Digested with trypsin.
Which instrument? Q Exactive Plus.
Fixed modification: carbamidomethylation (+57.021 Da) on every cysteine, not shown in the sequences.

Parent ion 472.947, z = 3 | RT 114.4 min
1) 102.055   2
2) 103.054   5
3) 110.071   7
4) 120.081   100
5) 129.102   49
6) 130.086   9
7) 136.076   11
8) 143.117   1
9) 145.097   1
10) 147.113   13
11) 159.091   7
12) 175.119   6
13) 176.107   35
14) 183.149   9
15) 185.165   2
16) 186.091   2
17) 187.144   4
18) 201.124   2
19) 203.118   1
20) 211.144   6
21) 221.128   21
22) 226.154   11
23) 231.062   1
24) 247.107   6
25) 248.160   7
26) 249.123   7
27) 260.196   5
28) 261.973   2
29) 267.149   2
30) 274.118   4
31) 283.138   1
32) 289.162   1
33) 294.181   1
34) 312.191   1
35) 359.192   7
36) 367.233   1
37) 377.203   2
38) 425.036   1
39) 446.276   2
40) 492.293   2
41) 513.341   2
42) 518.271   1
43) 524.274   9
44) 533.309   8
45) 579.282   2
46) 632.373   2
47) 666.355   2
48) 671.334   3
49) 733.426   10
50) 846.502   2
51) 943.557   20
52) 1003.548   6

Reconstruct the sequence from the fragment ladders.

Precursor m/z 472.947 at 3+ works out to 1415.819 Da neutral mass.

Beginning at water plus a proton (19.018), read the y ions from the C-terminus:
y1 147.113: +128.095 = K
y2 260.196: +113.083 = L/I
y3 446.276: +186.080 = W
y4 533.309: +87.033 = S
y5 632.373: +99.064 = V
y6 733.426: +101.053 = T
y7 846.502: +113.076 = L/I
y8 943.557: +97.055 = P
Spacing between the final y ion and MH+: 473.27 = a stretch that the mass alone does not identify

From these steps alone: [473.27]PLTVSWLK. L stands for leucine or isoleucine, which have the same mass.

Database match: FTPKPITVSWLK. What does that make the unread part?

Gap 473.27 -> FTPK (473.264)
Calculated mass 1415.818 Da; observed 1415.819 Da.

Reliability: high, 99%
Annotated peaks:
y1 147.11
y2 260.20
y3 446.28
y4 533.31
y5 632.37
y6 733.43
y7 846.50
y8 943.56
b2 249.12
y1-H2O 129.10
y1-NH3 130.09
a2 221.13
int. PI-CO 183.15
int. TV 201.12
int. PI 211.14
int. PK 226.15
int. SW 274.12
int. PIT-H2O 294.18
int. PIT 312.19
imm. F 120.08
imm. W 159.09